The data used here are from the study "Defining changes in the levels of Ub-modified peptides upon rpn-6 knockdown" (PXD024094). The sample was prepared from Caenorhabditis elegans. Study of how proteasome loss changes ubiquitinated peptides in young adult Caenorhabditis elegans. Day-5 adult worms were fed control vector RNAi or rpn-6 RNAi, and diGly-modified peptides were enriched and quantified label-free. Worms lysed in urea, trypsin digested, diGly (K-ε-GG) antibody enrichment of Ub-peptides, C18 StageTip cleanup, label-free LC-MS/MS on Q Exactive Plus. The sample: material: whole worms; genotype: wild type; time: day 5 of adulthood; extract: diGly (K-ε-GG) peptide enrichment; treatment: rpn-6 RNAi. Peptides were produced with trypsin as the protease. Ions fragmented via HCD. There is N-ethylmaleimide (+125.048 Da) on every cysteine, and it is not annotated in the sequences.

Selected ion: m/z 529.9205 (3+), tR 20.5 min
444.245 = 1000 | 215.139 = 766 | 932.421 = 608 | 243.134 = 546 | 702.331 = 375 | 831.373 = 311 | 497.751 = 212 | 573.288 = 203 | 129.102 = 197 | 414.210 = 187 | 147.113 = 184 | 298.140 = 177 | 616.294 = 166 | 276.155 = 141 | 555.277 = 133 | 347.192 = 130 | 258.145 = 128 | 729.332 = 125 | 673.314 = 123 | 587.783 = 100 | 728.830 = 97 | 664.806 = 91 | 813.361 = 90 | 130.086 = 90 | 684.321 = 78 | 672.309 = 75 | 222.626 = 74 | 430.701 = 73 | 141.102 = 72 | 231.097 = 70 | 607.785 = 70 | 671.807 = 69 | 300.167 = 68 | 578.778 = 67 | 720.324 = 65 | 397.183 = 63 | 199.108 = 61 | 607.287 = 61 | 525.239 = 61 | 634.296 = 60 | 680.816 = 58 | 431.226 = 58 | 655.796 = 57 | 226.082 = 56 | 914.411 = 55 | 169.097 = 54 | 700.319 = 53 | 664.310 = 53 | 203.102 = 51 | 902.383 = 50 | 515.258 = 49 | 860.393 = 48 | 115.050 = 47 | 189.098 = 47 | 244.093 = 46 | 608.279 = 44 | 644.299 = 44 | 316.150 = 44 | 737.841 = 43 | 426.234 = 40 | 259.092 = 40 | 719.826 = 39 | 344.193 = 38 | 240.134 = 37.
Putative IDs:
1. IENGK(gg)TEEEPAEK (near certain, 99%)
Molecular formula: C65H106N18O28
Precursor error: -1.7 ppm
Explained intensity: 84%
Cleavages seen: 12 of 12
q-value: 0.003
Species: Caenorhabditis elegans
Measured neutral mass: 1586.740 Da
Residues whose order the peaks leave open: none
Assignments: 129.102 [y1-H2O], 130.086 [y1-NH3], 141.102 [internal PA-CO], 147.113 [y1], 169.097 [internal PA], 203.102 [internal TE-CO], 215.139 [a2], 222.626 [y4++], 226.082 [internal EN-H2O], 231.097 [internal TE], 243.134 [b2], 244.093 [internal EN], 258.145 [y2-H2O], 259.092 [internal EE], 276.155 [y2], 298.140 [internal EPA], 300.167 [internal GK(gg)], 344.193 [internal K(gg)T], 347.192 [y3], 414.210 [internal NGK(gg)], 426.234 [y4-H2O], 444.245 [y4], 515.258 [internal NGK(gg)T], 555.277 [y5-H2O], 573.288 [y5], 578.778 [y9-H2O++], 587.783 [y9++], 607.287 [y10-H2O++], 607.785 [y10-NH3++], 616.294 [y10++], 664.310 [y11-H2O++], 664.806 [y11-NH3++], 673.314 [y11++], 684.321 [y6-H2O], 702.331 [y6], 728.830 [y12-H2O++], 729.332 [y12-H2O++ 13C], 737.841 [y12++], 813.361 [y7-H2O], 831.373 [y7], 914.411 [y8-H2O], 932.421 [y8]